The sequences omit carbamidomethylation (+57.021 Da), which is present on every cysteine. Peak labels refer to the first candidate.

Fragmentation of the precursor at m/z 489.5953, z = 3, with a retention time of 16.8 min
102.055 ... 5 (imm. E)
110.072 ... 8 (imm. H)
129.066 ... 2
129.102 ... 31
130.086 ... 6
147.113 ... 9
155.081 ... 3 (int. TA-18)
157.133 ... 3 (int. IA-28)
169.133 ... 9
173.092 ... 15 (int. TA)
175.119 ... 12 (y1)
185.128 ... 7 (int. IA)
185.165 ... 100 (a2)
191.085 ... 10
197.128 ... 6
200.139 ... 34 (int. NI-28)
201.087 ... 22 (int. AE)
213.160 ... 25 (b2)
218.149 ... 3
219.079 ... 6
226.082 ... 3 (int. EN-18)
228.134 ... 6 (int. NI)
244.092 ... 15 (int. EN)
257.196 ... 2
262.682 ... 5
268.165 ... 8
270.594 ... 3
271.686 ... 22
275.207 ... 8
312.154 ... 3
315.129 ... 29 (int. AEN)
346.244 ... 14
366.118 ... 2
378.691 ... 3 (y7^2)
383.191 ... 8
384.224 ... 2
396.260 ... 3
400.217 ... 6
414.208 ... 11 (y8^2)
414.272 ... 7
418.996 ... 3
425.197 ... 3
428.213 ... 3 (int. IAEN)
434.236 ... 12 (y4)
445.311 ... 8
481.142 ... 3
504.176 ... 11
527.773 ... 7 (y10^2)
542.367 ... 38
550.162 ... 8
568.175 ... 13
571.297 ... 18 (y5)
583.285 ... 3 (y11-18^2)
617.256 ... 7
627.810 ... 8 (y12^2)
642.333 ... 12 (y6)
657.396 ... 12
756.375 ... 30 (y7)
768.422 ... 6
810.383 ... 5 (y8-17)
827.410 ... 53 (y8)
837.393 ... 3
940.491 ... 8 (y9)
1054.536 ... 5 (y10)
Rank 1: VIAENIANAHSTAR
Match confidence: 99%
Elemental formula: C61H103N21O21; Calculated monoisotopic mass: 1465.7637 Da; Matched intensity: 62%; Bond coverage: 9 of 13; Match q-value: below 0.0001; Measured neutral mass: 1465.764 Da; Stretches of unproven order: V1-I2, A3-E4, S11-A13
Looks chimeric with: M(ox)AM(ox)DSLQDPVAKK, 3+, precursor 489.24. Ions: y1 (147.113), b2 (219.079), y2 (275.207), y3 (346.244), b3 (366.118), y4 (445.311), b4 (481.142), y5 (542.367), b5 (568.175), y6 (657.396)

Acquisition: The biological material was derived from Caulobacter vibrioides. Experimental condition: strain: NA1000 derivative; material: cells; extract: anti-FLAG co-immunoprecipitation after formaldehyde crosslinking. Digest: trypsin. Instrument: Q Exactive Plus (fragmentation by HCD).